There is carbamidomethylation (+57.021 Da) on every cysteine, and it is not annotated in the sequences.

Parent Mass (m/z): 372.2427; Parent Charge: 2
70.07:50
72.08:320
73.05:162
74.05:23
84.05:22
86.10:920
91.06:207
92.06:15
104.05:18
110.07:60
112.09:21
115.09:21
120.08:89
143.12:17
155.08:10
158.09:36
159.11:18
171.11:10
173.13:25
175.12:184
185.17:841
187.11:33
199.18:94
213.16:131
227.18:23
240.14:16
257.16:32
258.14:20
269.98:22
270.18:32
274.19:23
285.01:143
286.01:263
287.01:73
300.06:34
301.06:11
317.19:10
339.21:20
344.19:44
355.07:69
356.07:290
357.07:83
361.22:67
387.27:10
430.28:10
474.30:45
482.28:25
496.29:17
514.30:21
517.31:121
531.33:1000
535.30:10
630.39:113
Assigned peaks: 175.12: y1 +R; 274.19: y2 +V; 361.22: y3 +S; 474.30: y4 +L; 531.33: y5 +G; 630.39: y6 +V; 213.16: b2 +LV; 270.18: b3 +G; 158.09: y1-NH3; 257.16: y2-NH3; 344.19: y3-NH3; 514.30: y5-NH3; 185.17: a2; 143.12: GL-CO internal; 159.11: SV-CO internal; 171.11: GL internal; 187.11: SV internal; 240.14: GLS-H2O internal; 258.14: GLS internal; 72.08: immonium V; 86.10: immonium L/I; 112.09: immonium R-NH3
Proposed peptides: {"LVGLSVR": "99%"}
Mods: none
Calculated mass: 742.4701 Da
Mass error: +1.0 ppm
Intensity explained: 66%
Bond coverage: 6 of 6
Organism: Frankia alni

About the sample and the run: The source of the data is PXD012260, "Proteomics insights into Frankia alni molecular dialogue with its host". The biological material was derived from Frankia alni ACN14a. Conditions of this sample: strain: ACN14a. Digestion of the proteins employed trypsin. Analysis was carried out on Q Exactive.